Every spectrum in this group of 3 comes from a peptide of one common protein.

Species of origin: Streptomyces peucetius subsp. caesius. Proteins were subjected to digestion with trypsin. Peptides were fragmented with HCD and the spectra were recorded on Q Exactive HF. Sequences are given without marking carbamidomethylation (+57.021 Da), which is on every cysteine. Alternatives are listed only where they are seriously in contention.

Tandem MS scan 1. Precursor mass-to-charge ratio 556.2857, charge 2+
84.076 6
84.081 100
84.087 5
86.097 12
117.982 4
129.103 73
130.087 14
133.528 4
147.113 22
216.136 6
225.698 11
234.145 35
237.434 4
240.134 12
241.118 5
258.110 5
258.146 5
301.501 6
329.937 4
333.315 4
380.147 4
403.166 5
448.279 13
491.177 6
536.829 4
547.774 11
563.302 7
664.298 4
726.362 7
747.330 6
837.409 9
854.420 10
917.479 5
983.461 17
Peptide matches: {"KEQYDTLSK": "99%"}
Matched peaks:
84.081 → immonium K-17
86.097 → immonium L/I
129.103 → y1-18
130.087 → y1-17
147.113 → y1
216.136 → y2-18
234.145 → y2
240.134 → b2-18
241.118 → b2-17
258.110 → int(EQ)
258.146 → b2
380.147 → int(YDT)
448.279 → y4
547.774 → precursor-17(2+)
563.302 → y5
664.298 → b5
726.362 → y6
747.330 → b6-18
837.409 → y7-17
854.420 → y7
983.461 → y8

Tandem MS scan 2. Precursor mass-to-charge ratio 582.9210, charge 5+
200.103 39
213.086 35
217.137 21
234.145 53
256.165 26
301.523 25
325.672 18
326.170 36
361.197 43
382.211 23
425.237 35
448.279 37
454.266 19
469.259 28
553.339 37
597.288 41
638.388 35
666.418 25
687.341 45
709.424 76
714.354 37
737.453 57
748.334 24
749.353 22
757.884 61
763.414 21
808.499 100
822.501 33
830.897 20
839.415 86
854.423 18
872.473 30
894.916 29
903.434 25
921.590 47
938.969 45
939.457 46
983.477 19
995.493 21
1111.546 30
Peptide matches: {"IAALKPDLVIAQYSGMKKEQYDTLSK": "99%"}
Matched peaks:
200.103 → int(AQ)
213.086 → int(PD)
234.145 → y2
256.165 → b3
326.170 → int(PDL)
425.237 → int(PDLV)
448.279 → y4
454.266 → int(LKPD)
709.424 → b7
714.354 → y12(2+)
749.353 → y13-17(2+)
757.884 → y13(2+)
822.501 → b8
830.897 → y14-17(2+)
839.415 → y14(2+)
854.423 → y7
894.916 → y15-17(2+)
903.434 → y15(2+)
921.590 → b9
938.969 → y16(2+)
983.477 → y8
995.493 → y17(2+)
1111.546 → y9

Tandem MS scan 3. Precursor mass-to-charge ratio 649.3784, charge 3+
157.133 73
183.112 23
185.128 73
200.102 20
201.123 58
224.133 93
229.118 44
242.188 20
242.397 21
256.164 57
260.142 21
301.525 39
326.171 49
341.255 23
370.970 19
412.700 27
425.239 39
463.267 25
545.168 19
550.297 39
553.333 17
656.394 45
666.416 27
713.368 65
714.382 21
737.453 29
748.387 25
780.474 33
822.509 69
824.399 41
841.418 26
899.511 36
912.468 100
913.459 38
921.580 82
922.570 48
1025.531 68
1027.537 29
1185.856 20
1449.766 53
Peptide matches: {"IAALKPDLVIAQYSGMKK": "99%"}
Matched peaks:
157.133 → a2
185.128 → b2
200.102 → int(AQ)
201.123 → int(DL-28)
229.118 → int(DL)
256.164 → b3
260.142 → int(MK)
326.171 → int(PDL)
412.700 → y7-17(2+)
425.239 → int(PDLV)
463.267 → y4
550.297 → y5
713.368 → y6
822.509 → b8
824.399 → y7-17
841.418 → y7
912.468 → y8
921.580 → b9
1025.531 → y9
1449.766 → y13

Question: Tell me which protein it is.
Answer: Iron-siderophore ABC transporter substrate-binding protein (OGH68_30810, A0ABY6IEI3).

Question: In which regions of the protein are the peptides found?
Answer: IAALKPDLVIAQYSGMKK (133-150), IAALKPDLVIAQYSGMKKEQYDTLSK (133-158), KEQYDTLSK (150-158).

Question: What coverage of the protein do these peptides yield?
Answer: 26 of 347 amino acid residues (7%).